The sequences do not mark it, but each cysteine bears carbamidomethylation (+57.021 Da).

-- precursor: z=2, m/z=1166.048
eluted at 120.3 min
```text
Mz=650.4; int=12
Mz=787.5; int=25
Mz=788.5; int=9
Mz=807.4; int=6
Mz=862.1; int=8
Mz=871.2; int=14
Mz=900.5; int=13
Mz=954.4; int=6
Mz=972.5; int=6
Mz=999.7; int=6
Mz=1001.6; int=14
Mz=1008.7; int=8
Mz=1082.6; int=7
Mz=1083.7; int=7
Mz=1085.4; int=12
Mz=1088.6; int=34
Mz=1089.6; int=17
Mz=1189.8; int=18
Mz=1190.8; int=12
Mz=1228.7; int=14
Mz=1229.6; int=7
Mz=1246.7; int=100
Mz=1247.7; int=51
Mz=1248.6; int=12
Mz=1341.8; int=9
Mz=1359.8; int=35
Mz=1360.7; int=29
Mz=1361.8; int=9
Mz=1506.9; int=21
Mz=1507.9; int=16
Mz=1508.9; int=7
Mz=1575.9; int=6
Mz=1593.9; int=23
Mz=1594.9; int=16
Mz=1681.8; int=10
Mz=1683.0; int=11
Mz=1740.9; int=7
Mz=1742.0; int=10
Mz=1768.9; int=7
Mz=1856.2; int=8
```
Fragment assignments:
- 1246.7: y(12)
- 1247.7: y(12) isotope
- 1359.8: y(13)
- 1088.6: y(10)
- 1360.7: y(13) isotope
- 787.5: y(7)
- 1593.9: y(15)
- 1506.9: y(14)
- 1189.8: y(11)
- 1089.6: y(10) isotope
- 1507.9: y(14) isotope
- 1594.9: y(15) isotope
- 1228.7: y(12)-H2O
- 1001.6: y(9)
- 871.2: y(16) 2+
- 900.5: y(8)
- 650.4: y(6)
- 1085.4: b(9)
- 1190.8: y(11) isotope
- 1683.0: b(15) isotope
- 1681.8: b(15)
- 1341.8: y(13)-H2O
- 788.5: y(7) isotope
- 862.1: y(16)-H2O 2+
- 1008.7: y(18) 2+
- 1768.9: b(16)
- 972.5: b(8)
- 999.7: y(18)-H2O 2+
- 807.4: b(7)-H2O
- 1575.9: y(15)-H2O
- 954.4: b(8)-H2O
Best match: DISCDFSFLGTSTLHSSETVK [0.99]
Mods: only the fixed ones
Chemical formula: C100H155N25O37S
Protein: Large ribosomal subunit protein bL31B (rpmE2, Q6MRL0)
Residues: 16-36
Residues whose order the peaks leave open: D1-S3, C4-D5, S17-K21

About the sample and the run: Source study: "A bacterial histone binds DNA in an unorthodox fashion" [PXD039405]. Sample conditions: organism: Bdellovibrio bacteriovorus; material: cells; extract: sucrose gradient top fraction (soluble cytosolic proteins); method: LTQ Orbitrap Velos, CID, 120 min stepped gradient. Proteolysis was carried out with trypsin. Precursor fragmentation: CID. Fragments were measured at unit resolution, so match them within 0.5 m/z.